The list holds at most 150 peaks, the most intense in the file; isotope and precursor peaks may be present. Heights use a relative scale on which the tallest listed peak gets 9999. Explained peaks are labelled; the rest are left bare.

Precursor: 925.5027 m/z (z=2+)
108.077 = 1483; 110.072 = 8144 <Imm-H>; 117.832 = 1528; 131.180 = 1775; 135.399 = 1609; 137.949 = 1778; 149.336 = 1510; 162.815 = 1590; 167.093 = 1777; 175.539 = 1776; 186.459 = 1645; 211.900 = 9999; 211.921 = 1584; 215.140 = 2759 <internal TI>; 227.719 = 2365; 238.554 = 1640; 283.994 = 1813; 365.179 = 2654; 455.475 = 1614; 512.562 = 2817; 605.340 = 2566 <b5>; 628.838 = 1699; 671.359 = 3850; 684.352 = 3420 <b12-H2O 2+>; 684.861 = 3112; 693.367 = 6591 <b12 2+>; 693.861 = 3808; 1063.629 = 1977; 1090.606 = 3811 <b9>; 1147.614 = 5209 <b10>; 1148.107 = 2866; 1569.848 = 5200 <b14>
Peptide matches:
  RSTIFPQFIGHTIAVY 0.70
Measured neutral mass: 1848.991 Da

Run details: This one is from Bacillus subtilis subsp. subtilis str. 168. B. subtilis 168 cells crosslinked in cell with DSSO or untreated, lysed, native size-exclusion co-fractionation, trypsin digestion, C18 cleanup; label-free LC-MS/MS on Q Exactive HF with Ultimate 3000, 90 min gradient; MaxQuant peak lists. Recorded for this sample: strain: 168. Enzyme used for proteolysis: trypsin.